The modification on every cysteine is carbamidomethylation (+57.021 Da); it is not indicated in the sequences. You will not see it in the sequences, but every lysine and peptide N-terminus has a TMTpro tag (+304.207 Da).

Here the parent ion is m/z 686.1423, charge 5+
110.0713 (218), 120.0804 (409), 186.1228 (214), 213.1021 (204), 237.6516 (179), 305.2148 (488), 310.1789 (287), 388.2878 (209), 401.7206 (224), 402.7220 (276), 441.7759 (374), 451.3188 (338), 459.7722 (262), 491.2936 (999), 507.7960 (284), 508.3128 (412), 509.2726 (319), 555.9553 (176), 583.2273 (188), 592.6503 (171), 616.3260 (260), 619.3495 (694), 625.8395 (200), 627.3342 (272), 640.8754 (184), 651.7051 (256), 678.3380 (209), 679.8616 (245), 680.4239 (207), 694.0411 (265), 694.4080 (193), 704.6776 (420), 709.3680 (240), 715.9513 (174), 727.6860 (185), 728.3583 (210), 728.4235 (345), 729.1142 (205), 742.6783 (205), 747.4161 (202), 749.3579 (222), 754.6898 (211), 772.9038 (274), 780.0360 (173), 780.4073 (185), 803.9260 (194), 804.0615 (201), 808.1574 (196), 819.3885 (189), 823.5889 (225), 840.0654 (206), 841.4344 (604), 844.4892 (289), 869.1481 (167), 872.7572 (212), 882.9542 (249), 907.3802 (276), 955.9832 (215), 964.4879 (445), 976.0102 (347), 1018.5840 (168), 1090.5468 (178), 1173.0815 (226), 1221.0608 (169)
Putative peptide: WQQGNVFSCSVM(ox)HEALHNHYTQK picked at isotope +1 (confidence 90%)
Chemical formula: C138[13C]14H227N39[15N]4O43S2; Calculated monoisotopic mass: 3424.6690 Da; Neutral mass: 3425.675 Da (M+1 peak)
Assignments: 110.0713 imm H, 120.0804 imm F, 305.2148 cleaved tag, 451.3188 y1, 491.2936 b1, 616.3260 y7^2, 619.3495 b2, 680.4239 y3, 747.4161 b3, 754.6898 y16^3, 772.9038 y10^2, 841.4344 y11^2, 955.9832 y13-NH3^2, 964.4879 y13^2

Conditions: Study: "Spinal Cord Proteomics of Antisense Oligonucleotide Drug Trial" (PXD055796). Organism of origin: Homo sapiens. Recorded for this sample: run type: fraction series; material: spinal cord tissue; extract: high-pH reversed-phase peptide fraction; fraction: 05. For digestion, trypsin was used. Fragmentation by HCD; spectra measured on Orbitrap Astral.